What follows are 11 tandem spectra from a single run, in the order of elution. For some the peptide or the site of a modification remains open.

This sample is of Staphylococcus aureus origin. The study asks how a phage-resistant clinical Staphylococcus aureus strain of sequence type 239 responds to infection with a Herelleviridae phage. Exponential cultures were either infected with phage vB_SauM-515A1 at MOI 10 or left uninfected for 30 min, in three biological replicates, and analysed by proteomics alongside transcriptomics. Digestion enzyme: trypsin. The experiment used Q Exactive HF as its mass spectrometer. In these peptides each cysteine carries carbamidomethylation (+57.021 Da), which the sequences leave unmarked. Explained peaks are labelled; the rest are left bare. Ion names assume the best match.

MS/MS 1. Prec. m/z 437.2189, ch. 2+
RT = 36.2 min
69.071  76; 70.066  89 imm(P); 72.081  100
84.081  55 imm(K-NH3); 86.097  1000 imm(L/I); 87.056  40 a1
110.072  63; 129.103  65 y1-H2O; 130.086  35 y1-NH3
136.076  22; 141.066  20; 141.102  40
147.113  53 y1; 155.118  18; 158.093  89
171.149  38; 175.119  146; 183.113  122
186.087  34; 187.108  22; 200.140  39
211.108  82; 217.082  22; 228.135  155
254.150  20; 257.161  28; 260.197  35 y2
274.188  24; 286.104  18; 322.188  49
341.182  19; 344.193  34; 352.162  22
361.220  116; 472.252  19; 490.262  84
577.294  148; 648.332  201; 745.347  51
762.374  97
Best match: NPDTGELK (confidence 0.90)

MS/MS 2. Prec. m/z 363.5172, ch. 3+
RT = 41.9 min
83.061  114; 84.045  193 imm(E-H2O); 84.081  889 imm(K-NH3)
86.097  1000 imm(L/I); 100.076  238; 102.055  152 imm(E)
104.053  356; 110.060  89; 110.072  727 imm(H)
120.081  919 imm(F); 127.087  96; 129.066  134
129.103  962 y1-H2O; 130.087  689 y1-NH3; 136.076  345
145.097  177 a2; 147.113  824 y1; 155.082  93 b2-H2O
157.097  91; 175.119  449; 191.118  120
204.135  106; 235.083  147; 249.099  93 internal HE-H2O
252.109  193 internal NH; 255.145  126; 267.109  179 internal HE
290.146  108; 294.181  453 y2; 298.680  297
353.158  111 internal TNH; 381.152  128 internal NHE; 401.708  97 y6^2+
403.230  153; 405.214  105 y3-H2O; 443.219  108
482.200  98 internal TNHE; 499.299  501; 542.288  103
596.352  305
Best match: ATNHEIEFK (confidence 0.90)

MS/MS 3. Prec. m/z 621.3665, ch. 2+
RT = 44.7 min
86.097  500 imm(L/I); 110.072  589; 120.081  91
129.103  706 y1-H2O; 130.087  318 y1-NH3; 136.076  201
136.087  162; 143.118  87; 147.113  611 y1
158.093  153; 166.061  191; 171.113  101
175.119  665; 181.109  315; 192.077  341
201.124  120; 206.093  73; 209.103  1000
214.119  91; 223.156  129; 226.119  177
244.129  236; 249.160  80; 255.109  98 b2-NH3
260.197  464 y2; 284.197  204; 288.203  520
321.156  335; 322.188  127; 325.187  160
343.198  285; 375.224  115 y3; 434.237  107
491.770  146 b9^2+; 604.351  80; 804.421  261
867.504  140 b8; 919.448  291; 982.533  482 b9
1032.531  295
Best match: DRKPVTVADLK (confidence 0.90)

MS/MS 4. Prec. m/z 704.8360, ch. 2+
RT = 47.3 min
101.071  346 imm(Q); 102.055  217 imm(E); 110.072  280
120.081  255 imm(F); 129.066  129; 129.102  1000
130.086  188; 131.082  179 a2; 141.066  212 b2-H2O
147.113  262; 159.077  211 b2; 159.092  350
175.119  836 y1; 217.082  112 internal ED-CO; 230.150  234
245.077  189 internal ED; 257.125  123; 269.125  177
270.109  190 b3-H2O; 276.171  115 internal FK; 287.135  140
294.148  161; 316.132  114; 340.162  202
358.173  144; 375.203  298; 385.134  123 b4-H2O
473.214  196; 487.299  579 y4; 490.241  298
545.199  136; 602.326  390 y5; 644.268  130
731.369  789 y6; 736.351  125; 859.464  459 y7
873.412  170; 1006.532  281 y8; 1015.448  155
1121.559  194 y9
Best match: GTEDFKEDAIQR (confidence 0.99)

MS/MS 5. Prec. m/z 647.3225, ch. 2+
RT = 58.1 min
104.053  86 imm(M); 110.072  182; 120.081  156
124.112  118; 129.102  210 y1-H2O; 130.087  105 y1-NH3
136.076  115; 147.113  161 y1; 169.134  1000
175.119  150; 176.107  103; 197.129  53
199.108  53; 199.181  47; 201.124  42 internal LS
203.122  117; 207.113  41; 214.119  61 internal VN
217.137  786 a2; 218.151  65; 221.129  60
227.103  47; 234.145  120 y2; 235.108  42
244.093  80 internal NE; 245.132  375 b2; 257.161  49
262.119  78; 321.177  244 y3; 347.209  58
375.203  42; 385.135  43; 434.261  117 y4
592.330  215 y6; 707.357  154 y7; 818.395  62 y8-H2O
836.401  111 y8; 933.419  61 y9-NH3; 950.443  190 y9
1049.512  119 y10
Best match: LMVNEDGTLSSK (confidence 0.99)

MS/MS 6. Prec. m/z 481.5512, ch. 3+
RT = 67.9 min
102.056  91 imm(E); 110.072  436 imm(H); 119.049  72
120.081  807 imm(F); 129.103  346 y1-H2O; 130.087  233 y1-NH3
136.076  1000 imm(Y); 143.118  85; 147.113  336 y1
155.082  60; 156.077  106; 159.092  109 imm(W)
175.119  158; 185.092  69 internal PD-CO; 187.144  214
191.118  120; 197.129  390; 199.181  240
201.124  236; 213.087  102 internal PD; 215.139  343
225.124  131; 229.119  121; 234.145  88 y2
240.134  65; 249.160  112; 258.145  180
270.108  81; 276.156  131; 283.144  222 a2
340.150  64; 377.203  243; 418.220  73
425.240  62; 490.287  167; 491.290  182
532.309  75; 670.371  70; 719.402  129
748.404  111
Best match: YFPDWHEAYSK (confidence 0.60)

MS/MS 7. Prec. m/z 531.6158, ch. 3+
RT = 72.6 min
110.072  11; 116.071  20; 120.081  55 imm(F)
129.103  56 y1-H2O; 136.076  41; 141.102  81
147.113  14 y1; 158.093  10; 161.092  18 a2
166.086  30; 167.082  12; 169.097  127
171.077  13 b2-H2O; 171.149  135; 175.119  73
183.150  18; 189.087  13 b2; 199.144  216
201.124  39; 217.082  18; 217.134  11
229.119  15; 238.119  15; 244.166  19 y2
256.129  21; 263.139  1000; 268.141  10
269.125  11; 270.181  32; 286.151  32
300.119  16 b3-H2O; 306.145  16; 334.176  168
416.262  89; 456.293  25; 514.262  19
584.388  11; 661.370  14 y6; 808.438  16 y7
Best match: TSEVPSAIFGTMKPK (confidence 0.90)

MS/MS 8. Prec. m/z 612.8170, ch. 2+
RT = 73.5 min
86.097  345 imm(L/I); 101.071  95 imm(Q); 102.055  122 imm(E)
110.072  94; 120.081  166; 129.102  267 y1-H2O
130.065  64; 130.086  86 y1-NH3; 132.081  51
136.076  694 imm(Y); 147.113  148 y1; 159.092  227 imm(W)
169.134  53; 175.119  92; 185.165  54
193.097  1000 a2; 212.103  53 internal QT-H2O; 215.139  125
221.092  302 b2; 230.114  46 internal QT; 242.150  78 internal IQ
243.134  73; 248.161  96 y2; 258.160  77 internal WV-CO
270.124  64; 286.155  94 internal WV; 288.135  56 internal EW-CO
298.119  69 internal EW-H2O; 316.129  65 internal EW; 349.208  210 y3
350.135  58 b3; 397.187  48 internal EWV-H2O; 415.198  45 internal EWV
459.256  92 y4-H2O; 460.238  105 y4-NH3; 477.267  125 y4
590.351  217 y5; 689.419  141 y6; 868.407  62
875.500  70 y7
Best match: GYEWVIQTTK (confidence 0.99)

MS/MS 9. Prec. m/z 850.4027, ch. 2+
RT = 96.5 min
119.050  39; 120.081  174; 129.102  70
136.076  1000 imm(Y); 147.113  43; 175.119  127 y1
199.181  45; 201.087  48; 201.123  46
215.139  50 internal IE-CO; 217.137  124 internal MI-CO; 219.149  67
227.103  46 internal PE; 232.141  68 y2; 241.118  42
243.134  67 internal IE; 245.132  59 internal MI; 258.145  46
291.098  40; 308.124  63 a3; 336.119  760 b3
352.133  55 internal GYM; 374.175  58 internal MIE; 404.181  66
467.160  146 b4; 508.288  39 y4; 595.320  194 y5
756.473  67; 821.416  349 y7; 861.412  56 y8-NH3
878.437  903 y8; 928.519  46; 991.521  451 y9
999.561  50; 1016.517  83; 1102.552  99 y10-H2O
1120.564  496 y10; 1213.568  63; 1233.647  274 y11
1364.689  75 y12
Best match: DGYMIELGPESYLGR (confidence 0.99)

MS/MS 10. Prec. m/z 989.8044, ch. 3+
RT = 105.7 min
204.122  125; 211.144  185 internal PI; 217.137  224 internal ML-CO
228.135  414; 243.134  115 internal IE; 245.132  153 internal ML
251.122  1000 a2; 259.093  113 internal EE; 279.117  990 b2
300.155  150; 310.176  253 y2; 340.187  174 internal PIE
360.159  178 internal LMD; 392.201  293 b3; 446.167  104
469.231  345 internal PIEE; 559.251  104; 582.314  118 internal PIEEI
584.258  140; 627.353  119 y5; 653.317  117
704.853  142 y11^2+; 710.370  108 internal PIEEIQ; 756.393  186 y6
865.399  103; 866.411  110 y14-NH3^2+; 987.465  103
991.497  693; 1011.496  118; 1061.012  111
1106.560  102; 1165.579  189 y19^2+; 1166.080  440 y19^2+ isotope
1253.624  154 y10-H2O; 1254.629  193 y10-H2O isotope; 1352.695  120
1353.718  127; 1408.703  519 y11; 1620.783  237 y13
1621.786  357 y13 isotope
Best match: FMLMDPIEEIQPDHRPFDEGFLYK (confidence 0.90)

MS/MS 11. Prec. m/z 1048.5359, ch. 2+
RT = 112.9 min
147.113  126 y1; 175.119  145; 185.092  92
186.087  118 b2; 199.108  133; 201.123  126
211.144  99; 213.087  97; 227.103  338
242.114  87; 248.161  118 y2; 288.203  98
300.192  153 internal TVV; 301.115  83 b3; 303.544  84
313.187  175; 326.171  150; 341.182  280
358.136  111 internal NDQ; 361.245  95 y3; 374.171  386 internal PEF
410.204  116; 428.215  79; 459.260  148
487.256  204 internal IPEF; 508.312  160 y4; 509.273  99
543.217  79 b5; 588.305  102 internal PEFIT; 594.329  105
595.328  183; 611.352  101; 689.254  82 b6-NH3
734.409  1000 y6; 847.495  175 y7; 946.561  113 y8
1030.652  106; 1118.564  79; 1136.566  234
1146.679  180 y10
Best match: ANDQNYMITVVIPEFITK (confidence 0.99)